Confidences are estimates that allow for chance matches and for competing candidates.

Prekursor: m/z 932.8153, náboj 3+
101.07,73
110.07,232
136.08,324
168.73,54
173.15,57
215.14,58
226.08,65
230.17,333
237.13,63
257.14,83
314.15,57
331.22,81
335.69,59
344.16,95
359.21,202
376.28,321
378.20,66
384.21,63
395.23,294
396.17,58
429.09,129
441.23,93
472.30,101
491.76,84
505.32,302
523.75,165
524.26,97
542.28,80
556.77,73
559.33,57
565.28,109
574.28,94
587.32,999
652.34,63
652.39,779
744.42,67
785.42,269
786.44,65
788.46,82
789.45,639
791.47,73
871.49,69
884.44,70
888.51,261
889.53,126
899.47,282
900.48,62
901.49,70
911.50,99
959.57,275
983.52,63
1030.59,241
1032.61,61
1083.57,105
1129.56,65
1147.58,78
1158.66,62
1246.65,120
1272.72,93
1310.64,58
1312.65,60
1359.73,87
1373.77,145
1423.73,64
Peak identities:
| m/z | ion |
|---|---|
| 376.28 | y1 +K[TMT6plex] |
| 505.32 | y2 +E |
| 652.39 | y3 +F |
| 789.45 | y4 +H |
| 395.23 | y4++ |
| 888.51 | y5 +V |
| 1030.59 | y7 +AA |
| 359.21 | b1 +[TMT6plex]-E |
| 472.30 | b2 +L |
| 587.32 | b3 +D |
| 785.42 | b5 +PT |
| 899.47 | b6 +N |
| 871.49 | y5-NH3 |
| 331.22 | a1 |
| 559.33 | a3 |
| 215.14 | int. IT |
| 237.13 | int. VH |
| 314.15 | int. NQA |
| 344.16 | int. TNQ |
| 378.20 | int. TYI |
| 101.07 | Imm-Q |
| 110.07 | Imm-H |
| 136.08 | Imm-Y |
| 230.17 | tag ion |
Call: [TMT6plex]-ELDPTNM[Oxidation]TYITNQAAVHFEK[TMT6plex] [confident]
PTMs: a TMT 6/10/11-plex tag on the N-terminus, oxidation on M7 and a TMT 6/10/11-plex tag on K20
Chemical formula: C118[13C]8H196N28[15N]2O39S
Calculated monoisotopic mass: 2795.4206 Da
Source protein: Stress-induced-phosphoprotein 1 (Stip1, O35814)
Position in protein: 253-272
Taxon: Rattus norvegicus
Neutral mass: 2795.424 Da

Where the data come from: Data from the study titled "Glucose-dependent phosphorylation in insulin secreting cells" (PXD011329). Sample from Rattus norvegicus. The sample: strain: INS-1E; material: cell lysate; medium: Krebs-Ringer bicarbonate HEPES buffer; multiplexed conditions: high glucose 16.7 mM and low glucose 2.5 mM at 5, 30 and 60 min. The enzyme used for digestion was trypsin. Spectrometer: LTQ Orbitrap Elite.